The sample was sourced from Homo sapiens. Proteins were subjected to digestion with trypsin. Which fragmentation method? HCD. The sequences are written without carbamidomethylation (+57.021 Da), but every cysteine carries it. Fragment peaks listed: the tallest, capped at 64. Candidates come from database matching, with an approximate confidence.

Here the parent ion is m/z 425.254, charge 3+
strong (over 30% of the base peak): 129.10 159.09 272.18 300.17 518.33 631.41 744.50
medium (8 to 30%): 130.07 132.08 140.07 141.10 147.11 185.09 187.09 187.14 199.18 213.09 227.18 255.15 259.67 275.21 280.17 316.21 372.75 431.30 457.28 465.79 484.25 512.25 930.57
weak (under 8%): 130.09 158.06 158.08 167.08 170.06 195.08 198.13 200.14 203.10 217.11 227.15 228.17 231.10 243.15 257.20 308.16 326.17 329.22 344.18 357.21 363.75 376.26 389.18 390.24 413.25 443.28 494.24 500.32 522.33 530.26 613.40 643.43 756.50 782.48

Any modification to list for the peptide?
No, there is none to report.

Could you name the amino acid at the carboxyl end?
K, that is, lysine.

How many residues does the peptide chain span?
11 residues long.

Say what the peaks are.
| m/z | ion |
|---|---|
| 129.10 | y1-H2O |
| 130.09 | y1-NH3 |
| 147.11 | y1 |
| 159.09 | W immonium |
| 199.18 | int. LL-CO |
| 203.10 | a2 |
| 213.09 | b2-H2O |
| 227.18 | int. LL |
| 228.17 | int. VK |
| 231.10 | b2 |
| 257.20 | y2-H2O |
| 259.67 | y5²⁺ |
| 272.18 | int. LW-CO |
| 275.21 | y2 |
| 300.17 | int. LW |
| 316.21 | y6²⁺ |
| 326.17 | b3-H2O |
| 344.18 | b3 |
| 357.21 | int. LSGV |
| 363.75 | y7-H2O²⁺ |
| 372.75 | y7²⁺ |
| 413.25 | int. LWL |
| 431.30 | y4 |
| 457.28 | y8-NH3²⁺ |
| 465.79 | y8²⁺ |
| 500.32 | y5-H2O |
| 512.25 | b4-H2O |
| 518.33 | y5 |
| 522.33 | y9²⁺ |
| 530.26 | b4 |
| 613.40 | y6-H2O |
| 631.41 | y6 |
| 744.50 | y7 |
| 930.57 | y8 |

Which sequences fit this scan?
ETLWLLSGVKK (very high)

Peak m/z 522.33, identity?
The peak at m/z 522.33 is assigned to y9²⁺, which represents the last 9 residues (LWLLSGVKK), charge 2+.

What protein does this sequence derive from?
Gamma-tubulin complex component 5 (TUBGCP5, Q96RT8), residues 273 to 283.

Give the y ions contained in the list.
y1, y2, y4, y5, y6, y7, y8 and y9.

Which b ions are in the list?
b2, b3 and b4.